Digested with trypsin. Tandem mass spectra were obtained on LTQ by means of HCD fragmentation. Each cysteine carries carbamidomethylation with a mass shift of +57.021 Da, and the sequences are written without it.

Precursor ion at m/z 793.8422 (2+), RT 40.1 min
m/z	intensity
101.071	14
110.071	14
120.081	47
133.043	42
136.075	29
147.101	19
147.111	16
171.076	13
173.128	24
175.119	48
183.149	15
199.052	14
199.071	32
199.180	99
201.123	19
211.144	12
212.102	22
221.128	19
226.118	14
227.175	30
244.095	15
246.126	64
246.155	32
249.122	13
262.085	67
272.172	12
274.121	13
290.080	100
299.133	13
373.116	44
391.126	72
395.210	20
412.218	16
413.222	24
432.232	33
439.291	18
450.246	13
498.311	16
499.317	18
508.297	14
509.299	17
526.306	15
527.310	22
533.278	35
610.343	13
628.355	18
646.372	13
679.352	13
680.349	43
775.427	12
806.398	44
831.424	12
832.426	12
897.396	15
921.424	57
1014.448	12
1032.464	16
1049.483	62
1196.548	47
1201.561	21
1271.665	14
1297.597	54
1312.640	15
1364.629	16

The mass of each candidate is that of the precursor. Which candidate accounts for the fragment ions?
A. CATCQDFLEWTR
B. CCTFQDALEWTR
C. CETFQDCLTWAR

CETFQDCLTWAR, candidate C. Matched fragment ions of the b and y series: 1 for A, 1 for B and 12 for C.

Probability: 99%
Interpreted peaks:
ion	m/z
Imm-Q	101.071
Imm-F	120.081
a1	133.043
y1	175.119
internal TF-CO	221.128
internal CL-CO	246.126
y2	246.155
internal TF	249.122
a2	262.085
internal CL	274.121
b2	290.080
b3-H2O	373.116
b3	391.126
y3	432.232
y4	533.278
y5-H2O	628.355
y5	646.372
y6	806.398
y7	921.424
y8-NH3	1032.464
y8	1049.483
y9	1196.548
y10	1297.597